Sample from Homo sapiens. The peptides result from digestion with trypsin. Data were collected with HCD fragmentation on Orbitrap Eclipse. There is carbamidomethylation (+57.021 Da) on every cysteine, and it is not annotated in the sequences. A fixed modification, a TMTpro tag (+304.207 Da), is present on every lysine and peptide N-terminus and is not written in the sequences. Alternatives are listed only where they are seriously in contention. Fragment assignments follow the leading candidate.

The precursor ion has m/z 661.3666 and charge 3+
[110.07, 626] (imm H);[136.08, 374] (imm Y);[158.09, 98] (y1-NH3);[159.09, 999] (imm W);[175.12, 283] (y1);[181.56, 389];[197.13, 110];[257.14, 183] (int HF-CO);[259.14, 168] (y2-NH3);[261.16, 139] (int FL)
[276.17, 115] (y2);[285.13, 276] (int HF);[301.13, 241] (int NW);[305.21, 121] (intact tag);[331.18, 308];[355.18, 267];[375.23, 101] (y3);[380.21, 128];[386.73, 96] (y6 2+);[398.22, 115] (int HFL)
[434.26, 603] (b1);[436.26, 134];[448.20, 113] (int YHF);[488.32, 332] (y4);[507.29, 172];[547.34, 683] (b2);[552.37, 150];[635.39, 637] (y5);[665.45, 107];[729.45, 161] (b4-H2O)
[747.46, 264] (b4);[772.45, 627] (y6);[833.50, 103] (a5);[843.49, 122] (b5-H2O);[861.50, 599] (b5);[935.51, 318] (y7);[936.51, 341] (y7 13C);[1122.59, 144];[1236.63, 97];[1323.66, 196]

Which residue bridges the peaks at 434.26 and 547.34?
The peaks are 113.08 apart, matching leucine or isoleucine (L/I) with residue mass 113.08.

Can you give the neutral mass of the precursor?
In daltons, 1981.078, from (m/z − 1.00728) × 3.

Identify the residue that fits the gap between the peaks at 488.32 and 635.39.
Gap 147.07: phenylalanine (F), residue mass 147.07.

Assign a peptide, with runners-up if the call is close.
ELLSNWYHFLVTR, 99%

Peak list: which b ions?
b1, b2, b4 and b5.

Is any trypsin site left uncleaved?
No.